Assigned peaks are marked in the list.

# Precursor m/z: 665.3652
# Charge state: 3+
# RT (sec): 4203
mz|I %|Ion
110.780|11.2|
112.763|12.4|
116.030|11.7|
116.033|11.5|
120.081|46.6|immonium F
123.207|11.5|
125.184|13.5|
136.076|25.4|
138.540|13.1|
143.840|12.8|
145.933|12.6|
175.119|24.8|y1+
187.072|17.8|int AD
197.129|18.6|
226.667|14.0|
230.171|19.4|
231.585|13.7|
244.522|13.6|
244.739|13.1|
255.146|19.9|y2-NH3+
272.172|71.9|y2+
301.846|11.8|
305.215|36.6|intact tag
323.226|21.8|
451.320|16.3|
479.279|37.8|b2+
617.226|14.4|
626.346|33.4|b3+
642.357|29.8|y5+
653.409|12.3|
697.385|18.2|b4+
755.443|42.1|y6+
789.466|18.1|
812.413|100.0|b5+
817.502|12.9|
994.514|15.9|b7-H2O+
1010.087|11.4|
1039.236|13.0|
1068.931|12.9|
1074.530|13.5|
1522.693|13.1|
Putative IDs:
#1 (+304.21)-SSFADISNLLQIEPR (0.99)
Molecular formula: C82[13C]7H145N21[15N]2O28; Intensity explained: 55%; Bond coverage: 8 of 14; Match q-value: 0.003; From protein: Mitochondrial import receptor subunit TOM34 (TOMM34, Q15785); Protein positions: 279-293; Protein's organism: Homo sapiens; Observed mass: 1993.074 Da; Residues whose order the peaks leave open: S1-S2, I6-L9, Q11-E13

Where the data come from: The sample is from Homo sapiens. Sample conditions: strain: LNCaP; material: nuclear lysate. For digestion, trypsin was used. Acquired on Orbitrap Exploris 480 with HCD.